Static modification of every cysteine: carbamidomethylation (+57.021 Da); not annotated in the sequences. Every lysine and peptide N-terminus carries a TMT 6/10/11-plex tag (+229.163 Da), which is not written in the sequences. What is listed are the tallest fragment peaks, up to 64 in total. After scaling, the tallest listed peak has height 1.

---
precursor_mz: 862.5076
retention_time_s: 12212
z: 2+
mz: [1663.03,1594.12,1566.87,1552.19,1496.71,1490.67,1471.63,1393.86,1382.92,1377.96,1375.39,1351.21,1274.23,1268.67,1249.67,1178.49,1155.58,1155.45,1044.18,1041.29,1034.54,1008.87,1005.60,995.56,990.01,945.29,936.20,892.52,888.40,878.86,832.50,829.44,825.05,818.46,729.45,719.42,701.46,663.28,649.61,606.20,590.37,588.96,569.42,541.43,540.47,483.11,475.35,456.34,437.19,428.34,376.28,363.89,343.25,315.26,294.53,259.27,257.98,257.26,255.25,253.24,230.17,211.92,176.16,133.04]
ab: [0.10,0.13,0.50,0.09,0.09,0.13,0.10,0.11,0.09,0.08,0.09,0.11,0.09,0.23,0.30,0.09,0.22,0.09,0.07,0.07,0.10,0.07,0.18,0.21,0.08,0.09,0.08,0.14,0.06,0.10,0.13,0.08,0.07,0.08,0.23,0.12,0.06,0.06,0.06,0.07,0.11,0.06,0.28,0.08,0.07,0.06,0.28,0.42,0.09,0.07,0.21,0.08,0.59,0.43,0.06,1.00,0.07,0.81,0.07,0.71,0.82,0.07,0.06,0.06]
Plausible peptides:
* LILCYLEDVK, probability 0.99
Molecular formula: C74[13C]8H136N14[15N]2O21S
Theoretical neutral mass: 1722.9996 Da
Precursor error: +0.6 ppm
Share of listed intensity explained: 46%
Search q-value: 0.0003
Protein: Prolyl endopeptidase (MGAL_10B066831, A0A8B6BMG3)
Location: 348-357
Taxon: Mytilus galloprovincialis
Measured neutral mass: 1723.001 Da
Order not fixed by the main ion series: none
Fragment annotation: 230.17 -> whole tag, 343.25 -> b1, 315.26 -> a1, 456.34 -> b2, 1249.67 -> b8, 475.35 -> y2, 569.42 -> b3, 1268.67 -> y8, 729.45 -> b4, 1155.58 -> y7, 995.56 -> y6, 376.28 -> y1, 1005.60 -> b6, 892.52 -> b5, 832.50 -> y5, 719.42 -> y4, 590.37 -> y3, 437.19 -> LCY internal, 541.43 -> a3, 428.34 -> a2, 133.04 -> imm C(cam), 701.46 -> a4

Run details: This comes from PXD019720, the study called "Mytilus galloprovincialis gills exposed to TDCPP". The sample derives from Mytilus galloprovincialis. Gill proteins extracted in urea/thiourea/CHAPS, pooled (4 gills), acetone-precipitated, reduced, alkylated, trypsin-digested, TMT6plex-labelled, high-pH reversed-phase fractionated (8 fractions); nanoLC-MS/MS on an LTQ Orbitrap Elite. Sample details: run type: fraction series; material: gills; mixed conditions: control, solvent control (acetone) and TDCPP 10 µg/L at 7 and 28 days; extract: high pH reversed-phase peptide fraction; fraction: fraction 6. The digestion used trypsin. The mass spectrometer was LTQ Orbitrap Elite.